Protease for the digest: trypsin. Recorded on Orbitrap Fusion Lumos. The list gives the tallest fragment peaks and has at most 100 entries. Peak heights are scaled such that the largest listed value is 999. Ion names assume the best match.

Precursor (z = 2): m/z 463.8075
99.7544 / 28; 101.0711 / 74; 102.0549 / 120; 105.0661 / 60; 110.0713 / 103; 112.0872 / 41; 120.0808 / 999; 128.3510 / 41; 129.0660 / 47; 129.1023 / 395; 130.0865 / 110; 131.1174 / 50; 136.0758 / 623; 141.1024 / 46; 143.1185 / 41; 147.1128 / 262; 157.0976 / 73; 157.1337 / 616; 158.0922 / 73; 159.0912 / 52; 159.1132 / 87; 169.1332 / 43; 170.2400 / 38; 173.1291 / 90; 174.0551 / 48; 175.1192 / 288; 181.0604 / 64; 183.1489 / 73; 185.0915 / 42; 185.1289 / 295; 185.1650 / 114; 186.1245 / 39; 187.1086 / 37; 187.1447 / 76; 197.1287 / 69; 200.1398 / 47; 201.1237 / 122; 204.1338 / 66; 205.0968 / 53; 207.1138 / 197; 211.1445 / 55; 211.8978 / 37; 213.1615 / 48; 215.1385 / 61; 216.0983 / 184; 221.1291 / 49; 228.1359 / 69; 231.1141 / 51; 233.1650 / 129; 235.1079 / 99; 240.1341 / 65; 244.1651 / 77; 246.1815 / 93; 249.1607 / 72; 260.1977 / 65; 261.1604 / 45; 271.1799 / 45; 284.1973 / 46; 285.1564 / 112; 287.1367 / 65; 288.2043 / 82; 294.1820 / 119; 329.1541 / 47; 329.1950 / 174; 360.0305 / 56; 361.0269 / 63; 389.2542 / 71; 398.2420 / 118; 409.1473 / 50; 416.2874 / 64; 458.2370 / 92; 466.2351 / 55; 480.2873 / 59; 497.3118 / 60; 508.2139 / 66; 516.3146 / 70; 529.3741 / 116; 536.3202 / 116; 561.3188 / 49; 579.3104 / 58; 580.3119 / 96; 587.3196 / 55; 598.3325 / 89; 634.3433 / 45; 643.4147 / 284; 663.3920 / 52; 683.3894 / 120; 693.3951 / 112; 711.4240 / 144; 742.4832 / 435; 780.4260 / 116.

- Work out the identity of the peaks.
  147.1128 = y1 +K | 246.1815 = y2 +V | 416.2874 = y4 +GL | 529.3741 = y5 +L | 643.4147 = y6 +N | 742.4832 = y7 +V | 185.1289 = b2 +AL | 284.1973 = b3 +V | 398.2420 = b4 +N | 129.1023 = y1-H2O | 130.0865 = y1-NH3 | 157.1337 = a2 | 285.1564 = int. NLG

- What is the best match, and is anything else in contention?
  1. ALVNLGLVK (98%)

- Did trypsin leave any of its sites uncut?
  Zero.